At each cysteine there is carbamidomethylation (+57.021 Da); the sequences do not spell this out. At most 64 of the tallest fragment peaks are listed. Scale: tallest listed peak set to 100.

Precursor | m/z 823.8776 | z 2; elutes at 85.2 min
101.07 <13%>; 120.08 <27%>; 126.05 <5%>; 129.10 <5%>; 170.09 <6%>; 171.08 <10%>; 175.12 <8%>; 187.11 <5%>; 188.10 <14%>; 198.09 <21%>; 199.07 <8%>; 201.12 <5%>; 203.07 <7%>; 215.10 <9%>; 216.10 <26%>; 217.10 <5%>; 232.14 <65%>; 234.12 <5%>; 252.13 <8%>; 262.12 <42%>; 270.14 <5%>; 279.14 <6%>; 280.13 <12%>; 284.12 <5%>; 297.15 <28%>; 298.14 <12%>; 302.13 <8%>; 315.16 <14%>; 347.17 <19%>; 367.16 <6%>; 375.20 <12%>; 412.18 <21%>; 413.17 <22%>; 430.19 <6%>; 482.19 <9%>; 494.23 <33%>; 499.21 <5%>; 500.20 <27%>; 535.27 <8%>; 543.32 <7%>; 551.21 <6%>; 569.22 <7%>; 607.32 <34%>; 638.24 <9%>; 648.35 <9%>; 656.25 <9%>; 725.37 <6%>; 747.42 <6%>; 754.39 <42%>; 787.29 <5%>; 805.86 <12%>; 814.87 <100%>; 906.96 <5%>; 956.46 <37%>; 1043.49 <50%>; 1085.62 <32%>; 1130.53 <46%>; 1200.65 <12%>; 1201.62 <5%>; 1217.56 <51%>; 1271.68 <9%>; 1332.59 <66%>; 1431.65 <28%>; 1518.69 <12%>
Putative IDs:
- QSVDSSSMAFLFDGR [confident]
PTMs: none
Explained intensity: 75%
Bonds covered: 13 of 14
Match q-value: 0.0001
From protein: Small ubiquitin-related modifier (AXG93_4324s1380, A0A176W1D5)
Observed mass: 1645.741 Da
Stretches of unproven order: M8-A9
Peak assignments: a1 101.07, immonium F 120.08, y1 175.12, internal SV 187.11, a2 188.10, b2-H2O 198.09, b2-NH3 199.07, internal DS 203.07, internal VD 215.10, b2 216.10, y2 232.14, internal SVD-H2O 284.12, b3-H2O 297.15, b3-NH3 298.14, internal SVD 302.13, b3 315.16, y3 347.17, b4-H2O 412.18, b4-NH3 413.17, b4 430.19, y4 494.23, b5-H2O 499.21, b5-NH3 500.20, y5 607.32, y6 754.39, parent-H2O++ 814.87, y8 956.46, y9 1043.49, y10 1130.53, y11 1217.56, y12 1332.59, y13 1431.65, y14 1518.69

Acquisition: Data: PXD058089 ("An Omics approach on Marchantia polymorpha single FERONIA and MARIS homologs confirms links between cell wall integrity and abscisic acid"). The specimen is from Marchantia polymorpha. Conditions of this sample: run type: fraction series; material: thallus with rhizoids; pooled conditions: Tak-1, Tak-2, Mpfer-1, Mpmri-1; extract: strong cation exchange fractionation; fraction: SCX fraction 6. Enzymatic digestion was performed using trypsin. For these measurements the instrument was Q Exactive Plus and fragmentation was done by HCD.